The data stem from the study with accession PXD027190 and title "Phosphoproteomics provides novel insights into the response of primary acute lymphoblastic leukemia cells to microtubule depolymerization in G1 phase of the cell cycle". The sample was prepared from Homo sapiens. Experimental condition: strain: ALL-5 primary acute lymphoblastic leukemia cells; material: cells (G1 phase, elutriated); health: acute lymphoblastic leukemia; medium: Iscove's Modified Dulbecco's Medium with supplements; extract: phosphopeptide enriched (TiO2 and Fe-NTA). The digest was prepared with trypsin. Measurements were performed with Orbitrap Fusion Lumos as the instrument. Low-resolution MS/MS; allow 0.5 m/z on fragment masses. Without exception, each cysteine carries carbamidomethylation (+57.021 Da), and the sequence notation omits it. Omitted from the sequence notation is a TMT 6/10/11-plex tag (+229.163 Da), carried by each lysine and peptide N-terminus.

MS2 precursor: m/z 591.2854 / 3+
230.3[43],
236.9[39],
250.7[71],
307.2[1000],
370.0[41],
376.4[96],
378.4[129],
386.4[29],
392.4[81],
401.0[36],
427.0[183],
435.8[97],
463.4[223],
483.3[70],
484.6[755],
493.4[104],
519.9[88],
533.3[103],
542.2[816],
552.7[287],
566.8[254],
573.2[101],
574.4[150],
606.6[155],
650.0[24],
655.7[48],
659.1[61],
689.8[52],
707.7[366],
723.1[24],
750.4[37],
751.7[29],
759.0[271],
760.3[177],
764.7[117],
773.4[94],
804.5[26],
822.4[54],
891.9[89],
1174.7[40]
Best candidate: RNPWS[+79.9663]DDESK (prob. 99%)
Error: -0.0 ppm
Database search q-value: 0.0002
Source protein: DNA topoisomerase 2-beta (TOP2B, Q02880)
Species: Homo sapiens
Annotation:
230.3[43] <unassigned>,
236.9[39] <unassigned>,
250.7[71] <b2^2>,
307.2[1000] <unassigned>,
370.0[41] <unassigned>,
376.4[96] <y1>,
378.4[129] <unassigned>,
386.4[29] <b1>,
392.4[81] <b4^2>,
401.0[36] <unassigned>,
427.0[183] <b5-H3PO4^2>,
435.8[97] <unassigned>,
463.4[223] <y2>,
483.3[70] <b2-NH3>,
484.6[755] <b6-H3PO4^2>,
493.4[104] <unassigned>,
519.9[88] <unassigned>,
533.3[103] <b6^2>,
542.2[816] <b7-H3PO4^2>,
552.7[287] <unassigned>,
566.8[254] <unassigned>,
573.2[101] <unassigned>,
574.4[150] <y3-H2O>,
606.6[155] <b8-H3PO4^2>,
650.0[24] <b9-H3PO4^2>,
655.7[48] <b8^2>,
659.1[61] <unassigned>,
689.8[52] <b9-H2O^2>,
707.7[366] <y4>,
723.1[24] <unassigned>,
750.4[37] <unassigned>,
751.7[29] <unassigned>,
759.0[271] <unassigned>,
760.3[177] <unassigned>,
764.7[117] <unassigned>,
773.4[94] <unassigned>,
804.5[26] <y5-H2O>,
822.4[54] <y5>,
891.9[89] <unassigned>,
1174.7[40] <y8-H3PO4>